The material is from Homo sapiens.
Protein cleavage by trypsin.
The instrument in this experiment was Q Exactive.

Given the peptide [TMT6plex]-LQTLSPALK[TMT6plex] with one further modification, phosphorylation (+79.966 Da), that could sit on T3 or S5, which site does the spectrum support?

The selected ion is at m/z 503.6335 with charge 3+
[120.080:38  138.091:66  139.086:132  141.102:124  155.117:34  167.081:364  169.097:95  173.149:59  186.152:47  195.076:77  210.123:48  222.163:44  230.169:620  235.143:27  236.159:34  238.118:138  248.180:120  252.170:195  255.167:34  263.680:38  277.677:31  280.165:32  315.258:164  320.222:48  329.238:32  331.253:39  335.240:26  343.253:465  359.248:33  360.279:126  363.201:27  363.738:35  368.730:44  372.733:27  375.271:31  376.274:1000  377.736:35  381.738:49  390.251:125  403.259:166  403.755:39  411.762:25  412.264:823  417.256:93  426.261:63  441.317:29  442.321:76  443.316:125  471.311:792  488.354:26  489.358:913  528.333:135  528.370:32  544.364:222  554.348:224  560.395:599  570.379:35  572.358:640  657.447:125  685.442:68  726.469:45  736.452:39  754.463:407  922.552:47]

Supporting ion data: b3 at 572.358 and b4 at 685.442. Fit: S5, not T3. site: S5 | peptide: [TMT6plex]-LQTLS[Phospho]PALK[TMT6plex].

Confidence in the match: high, 99%
Identified fragments: PA-CO internal at 141.102, PA internal at 169.097, cleaved tag at 230.169, a1 at 315.258, b1 at 343.253, y1-NH3 at 359.248, y5-H3PO4++ at 363.738, y1 at 376.274, a2 at 443.316, b2 at 471.311, y2 at 489.358, a3 at 544.364, b3-H2O at 554.348, y3 at 560.395, b3 at 572.358, y4 at 657.447, b4 at 685.442, y5-H3PO4 at 726.469, b5-H3PO4 at 754.463, b7-H3PO4 at 922.552